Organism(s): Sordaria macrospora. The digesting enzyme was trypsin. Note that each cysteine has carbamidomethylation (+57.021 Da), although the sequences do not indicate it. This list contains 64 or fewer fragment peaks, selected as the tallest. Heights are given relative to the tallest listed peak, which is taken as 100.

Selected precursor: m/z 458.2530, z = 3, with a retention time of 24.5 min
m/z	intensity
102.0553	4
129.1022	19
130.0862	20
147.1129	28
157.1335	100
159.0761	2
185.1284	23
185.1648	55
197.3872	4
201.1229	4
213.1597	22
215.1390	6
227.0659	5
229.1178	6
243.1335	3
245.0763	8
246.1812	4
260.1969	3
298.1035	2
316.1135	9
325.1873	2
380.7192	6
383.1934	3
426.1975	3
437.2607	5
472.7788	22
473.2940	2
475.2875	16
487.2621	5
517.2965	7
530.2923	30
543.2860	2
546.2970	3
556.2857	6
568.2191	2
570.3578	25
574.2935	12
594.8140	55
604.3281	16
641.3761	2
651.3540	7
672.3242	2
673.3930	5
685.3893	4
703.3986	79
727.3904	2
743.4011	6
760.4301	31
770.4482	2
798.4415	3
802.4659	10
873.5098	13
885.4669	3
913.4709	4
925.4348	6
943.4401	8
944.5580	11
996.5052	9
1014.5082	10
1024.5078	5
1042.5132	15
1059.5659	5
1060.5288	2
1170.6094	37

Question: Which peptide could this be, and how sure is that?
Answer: {"ALEDAISRPSSVK": "confident"}

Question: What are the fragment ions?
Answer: y1+ at 147.1129 | y2+ at 246.1812 | y5+ at 517.2965 | y6+ at 673.3930 | y7+ at 760.4301 | y7++ at 380.7192 | y8+ at 873.5098 | y8++ at 437.2607 | y9+ at 944.5580 | y9++ at 472.7788 | y10++ at 530.2923 | y11++ at 594.8140 | y12++ at 651.3540 | b2+ at 185.1284 | y1-H2O+ at 129.1022 | y1-NH3+ at 130.0862 | y7-NH3+ at 743.4011 | y11-H2O+ at 1170.6094 | a2+ at 157.1335 | internal-IS at 201.1229 | internal-LE-CO at 215.1390 | internal-ED-H2O at 227.0659 | internal-LE at 243.1335 | internal-ED at 245.0763 | internal-EDA-H2O at 298.1035 | internal-EDA at 316.1135 | immonium E at 102.0553
Another precursor seems to contribute: LVVESQLK (2+), giving b2+ at 213.1597 | y2+ at 260.1969 | y4+ at 475.2875 | y5+ at 604.3281 | y6+ at 703.3986 | y7+ at 802.4659